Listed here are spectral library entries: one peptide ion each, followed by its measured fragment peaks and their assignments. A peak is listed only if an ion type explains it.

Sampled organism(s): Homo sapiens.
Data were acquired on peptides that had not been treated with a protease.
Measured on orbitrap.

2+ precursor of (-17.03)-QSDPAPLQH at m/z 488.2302
662.361;40 y6
565.310;10 y5
494.272;100 y4
411.151;48 b4
383.156;13 a4
339.203;25 int. PLQ
284.136;5 y2
267.109;16 y2-NH3
266.125;5 y2-H2O
247.640;3 y4^2
181.061;3 b2-H2O
169.097;19 int. PA
156.077;22 y1
141.102;15 int. PA-CO
110.072;12 imm(H)
101.072;3 imm(Q)
86.097;36 imm(L/I)
84.045;3 a1
70.066;80 imm(P)
Posterior probability: 99%